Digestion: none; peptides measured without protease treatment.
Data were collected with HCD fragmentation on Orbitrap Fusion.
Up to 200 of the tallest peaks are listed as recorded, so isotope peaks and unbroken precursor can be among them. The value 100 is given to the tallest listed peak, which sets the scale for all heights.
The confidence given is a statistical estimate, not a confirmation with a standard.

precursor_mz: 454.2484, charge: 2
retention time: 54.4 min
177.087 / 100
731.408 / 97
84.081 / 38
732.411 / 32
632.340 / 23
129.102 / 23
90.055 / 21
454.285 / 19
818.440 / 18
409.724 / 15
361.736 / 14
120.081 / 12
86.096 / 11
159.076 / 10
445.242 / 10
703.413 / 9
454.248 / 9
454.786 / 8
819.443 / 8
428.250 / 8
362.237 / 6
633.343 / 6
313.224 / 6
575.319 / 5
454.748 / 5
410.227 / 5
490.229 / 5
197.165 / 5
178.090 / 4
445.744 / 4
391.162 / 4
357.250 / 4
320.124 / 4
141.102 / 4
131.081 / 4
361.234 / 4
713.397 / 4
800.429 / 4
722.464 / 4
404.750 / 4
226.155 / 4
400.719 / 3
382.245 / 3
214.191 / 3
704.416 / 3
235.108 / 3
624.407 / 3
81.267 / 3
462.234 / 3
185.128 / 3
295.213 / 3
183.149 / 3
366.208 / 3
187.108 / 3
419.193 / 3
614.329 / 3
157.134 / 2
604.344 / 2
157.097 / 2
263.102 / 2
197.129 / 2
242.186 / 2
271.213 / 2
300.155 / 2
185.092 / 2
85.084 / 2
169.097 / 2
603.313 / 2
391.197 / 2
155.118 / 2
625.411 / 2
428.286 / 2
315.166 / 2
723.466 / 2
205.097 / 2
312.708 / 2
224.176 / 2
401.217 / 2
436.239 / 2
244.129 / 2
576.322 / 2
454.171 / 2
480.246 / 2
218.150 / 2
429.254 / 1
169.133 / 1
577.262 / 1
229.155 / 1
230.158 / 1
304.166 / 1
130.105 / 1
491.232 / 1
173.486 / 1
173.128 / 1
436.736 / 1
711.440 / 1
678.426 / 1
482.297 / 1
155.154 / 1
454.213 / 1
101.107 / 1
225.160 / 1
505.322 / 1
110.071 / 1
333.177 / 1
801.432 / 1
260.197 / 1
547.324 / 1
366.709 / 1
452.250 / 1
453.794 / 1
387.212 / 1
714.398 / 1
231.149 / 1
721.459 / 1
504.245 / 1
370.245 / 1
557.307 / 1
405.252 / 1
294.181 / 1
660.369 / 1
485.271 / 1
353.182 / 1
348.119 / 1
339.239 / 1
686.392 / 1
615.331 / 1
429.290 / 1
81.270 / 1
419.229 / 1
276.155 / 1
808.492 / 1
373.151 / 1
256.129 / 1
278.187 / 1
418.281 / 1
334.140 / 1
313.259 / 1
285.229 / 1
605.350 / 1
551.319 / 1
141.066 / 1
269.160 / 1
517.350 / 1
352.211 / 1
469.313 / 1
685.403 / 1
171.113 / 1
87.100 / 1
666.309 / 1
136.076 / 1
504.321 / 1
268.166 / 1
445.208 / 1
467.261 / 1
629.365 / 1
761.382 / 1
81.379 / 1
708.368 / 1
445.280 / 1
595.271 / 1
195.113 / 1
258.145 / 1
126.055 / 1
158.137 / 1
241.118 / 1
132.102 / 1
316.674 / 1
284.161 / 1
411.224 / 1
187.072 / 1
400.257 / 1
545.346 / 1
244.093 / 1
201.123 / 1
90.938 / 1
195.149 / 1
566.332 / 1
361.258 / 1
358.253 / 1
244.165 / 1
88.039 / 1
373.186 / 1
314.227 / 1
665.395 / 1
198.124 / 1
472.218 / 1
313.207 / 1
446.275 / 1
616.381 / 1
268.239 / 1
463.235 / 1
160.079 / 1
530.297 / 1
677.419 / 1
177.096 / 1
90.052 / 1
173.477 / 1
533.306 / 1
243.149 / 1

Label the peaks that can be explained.
90.055: y1 +A
177.087: y2 +S
276.155: y3 +V
333.177: y4 +G
480.246: y5 +F
595.271: y6 +D
666.309: y7 +A
242.186: b2 +KL
313.224: b3 +A
428.250: b4 +D
575.319: b5 +F
632.340: b6 +G
316.674: b6(2+)
731.408: b7 +V
366.208: b7(2+)
818.440: b8 +S
409.724: b8(2+)
159.076: y2-H2O
258.145: y3-H2O
315.166: y4-H2O
462.234: y5-H2O
577.262: y6-H2O
761.382: y8-H2O
224.176: b2-H2O
225.160: b2-NH3
295.213: b3-H2O
411.224: b4-NH3
557.307: b5-H2O
614.329: b6-H2O
713.397: b7-H2O
800.429: b8-H2O
400.719: b8-H2O(2+)
101.107: a1
214.191: a2
285.229: a3
400.257: a4
547.324: a5
604.344: a6
703.413: a7
445.242: p-H2O(2+)
454.248: p(2+)
129.102: int(GV-CO)
157.097: int(GV)
157.134: int(LA-CO)
169.097: int(VS-H2O)
185.128: int(LA)
187.072: int(AD)
187.108: int(VS)
205.097: int(FG)
235.108: int(DF-CO)
244.129: int(GVS)
263.102: int(DF)
300.155: int(LAD)
304.166: int(FGV)
320.124: int(DFG)
334.140: int(ADF)
391.162: int(ADFG)
391.197: int(FGVS)
419.193: int(DFGV)
84.081: imm(K-NH3)
86.096: imm(L/I)
88.039: imm(D)
120.081: imm(F)
85.084: imm(K-NH3)+i
87.100: imm(L/I)+i
130.105: int(GV-CO)+i
158.137: int(LA-CO)+i
160.079: y2-H2O+i
178.090: y2+i
314.227: b3+i
366.709: b7(2+)+i
401.217: b8-H2O(2+)+i
410.227: b8(2+)+i
429.254: b4+i
445.744: p-H2O(2+)+i
454.748: p(2+)+i
463.235: y5-H2O+i
576.322: b5+i
605.350: a6+i
615.331: b6-H2O+i
633.343: b6+i
704.416: a7+i
714.398: b7-H2O+i
732.411: b7+i
801.432: b8-H2O+i
819.443: b8+i

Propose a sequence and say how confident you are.
KLADFGVSA (confidence 99%)

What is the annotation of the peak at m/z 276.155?
m/z: 276.155 | Ion: y3 | Description: the last 3 residues (VSA), charge 1+

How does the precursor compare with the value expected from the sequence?
theoretical_mz=454.2478; error=+1.3 ppm.

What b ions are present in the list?
b2, b3, b4, b5, b6, b7 and b8.